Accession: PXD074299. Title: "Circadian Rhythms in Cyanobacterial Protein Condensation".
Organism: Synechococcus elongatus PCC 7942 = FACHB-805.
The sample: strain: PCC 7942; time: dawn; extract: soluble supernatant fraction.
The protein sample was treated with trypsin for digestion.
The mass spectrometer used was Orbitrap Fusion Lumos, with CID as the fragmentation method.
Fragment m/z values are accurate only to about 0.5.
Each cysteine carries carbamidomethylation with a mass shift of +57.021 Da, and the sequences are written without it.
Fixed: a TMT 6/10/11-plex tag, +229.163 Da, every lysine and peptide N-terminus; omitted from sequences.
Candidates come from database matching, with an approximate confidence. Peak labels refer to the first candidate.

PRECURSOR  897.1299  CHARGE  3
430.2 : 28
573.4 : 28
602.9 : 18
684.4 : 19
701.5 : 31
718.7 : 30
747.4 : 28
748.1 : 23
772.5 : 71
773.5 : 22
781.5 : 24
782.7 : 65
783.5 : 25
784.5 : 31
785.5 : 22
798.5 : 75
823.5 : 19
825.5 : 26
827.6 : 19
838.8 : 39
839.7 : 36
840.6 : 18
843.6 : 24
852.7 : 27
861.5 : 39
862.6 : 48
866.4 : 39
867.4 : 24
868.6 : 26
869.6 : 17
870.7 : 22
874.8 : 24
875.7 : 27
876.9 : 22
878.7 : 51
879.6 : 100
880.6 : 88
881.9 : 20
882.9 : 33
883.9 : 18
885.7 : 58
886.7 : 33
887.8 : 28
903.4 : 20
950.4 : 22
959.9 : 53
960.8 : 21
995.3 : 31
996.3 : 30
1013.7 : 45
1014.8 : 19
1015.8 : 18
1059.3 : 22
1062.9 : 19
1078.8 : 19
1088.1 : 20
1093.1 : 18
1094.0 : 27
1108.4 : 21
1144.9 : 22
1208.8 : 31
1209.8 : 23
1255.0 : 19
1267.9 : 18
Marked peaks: 573.4 = y5, 701.5 = y6, 772.5 = y7, 885.7 = y8, 1013.7 = y9, 1093.1 = y20^2+, 602.9 = b8^2+, 718.7 = b10^2+, 782.7 = b12^2+, 838.8 = b13^2+, 903.4 = b14^2+, 959.9 = b15^2+, 995.3 = b16^2+, 1059.3 = b17^2+, 1208.8 = b20^2+, 684.4 = y6-NH3, 868.6 = y8-NH3, 1078.8 = b18-H2O^2+, 773.5 = y7 isotope, 869.6 = y8-NH3 isotope, 886.7 = y8 isotope, 1014.8 = y9 isotope
Putative peptide: CDRPFEAVACGALQLAQGLEVR
Assignment confidence: confident, 99%
Mods: only the fixed ones
Explained intensity: 36%
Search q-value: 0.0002
Order not fixed by the main ion series: C1-D2, R3-V8, A9-C10, G11-A12, G18-E20, V21-R22